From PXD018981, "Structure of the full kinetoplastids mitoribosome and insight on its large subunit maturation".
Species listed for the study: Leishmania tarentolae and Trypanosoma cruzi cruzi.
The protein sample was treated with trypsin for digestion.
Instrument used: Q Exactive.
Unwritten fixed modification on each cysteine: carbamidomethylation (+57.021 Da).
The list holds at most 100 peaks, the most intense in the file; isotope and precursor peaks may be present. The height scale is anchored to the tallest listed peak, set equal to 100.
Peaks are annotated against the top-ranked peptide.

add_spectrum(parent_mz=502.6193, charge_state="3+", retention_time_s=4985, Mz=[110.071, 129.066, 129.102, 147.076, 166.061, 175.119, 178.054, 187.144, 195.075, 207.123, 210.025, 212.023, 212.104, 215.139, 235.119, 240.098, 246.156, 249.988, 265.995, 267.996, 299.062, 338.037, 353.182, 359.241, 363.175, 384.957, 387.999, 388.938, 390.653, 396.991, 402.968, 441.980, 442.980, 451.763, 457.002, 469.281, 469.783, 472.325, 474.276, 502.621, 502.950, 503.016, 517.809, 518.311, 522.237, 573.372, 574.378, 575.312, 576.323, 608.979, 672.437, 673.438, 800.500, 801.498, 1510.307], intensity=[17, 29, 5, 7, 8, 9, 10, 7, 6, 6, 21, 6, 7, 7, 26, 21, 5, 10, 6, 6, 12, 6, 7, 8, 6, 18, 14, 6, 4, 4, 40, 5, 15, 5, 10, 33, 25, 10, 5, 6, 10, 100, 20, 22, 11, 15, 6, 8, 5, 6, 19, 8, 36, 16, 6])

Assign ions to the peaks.
175.119 = y1 +R; 246.156 = y2 +A; 359.241 = y3 +L; 472.325 = y4 +L; 573.372 = y5 +T; 672.437 = y6 +V; 800.500 = y7 +Q; 469.281 = y8++ +H; 517.809 = y9++ +P; 240.098 = b2-H2O; 353.182 = b3-H2O; 502.621 = p+++; 363.175 = int PHQ; 110.071 = imm(H); 469.783 = y8++ isotope; 518.311 = y9++ isotope; 574.378 = y5 isotope; 673.438 = y6 isotope; 801.498 = y7 isotope

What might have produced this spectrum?
EQLTPHQVTLLAR
ID confidence: very high
Alternatives: -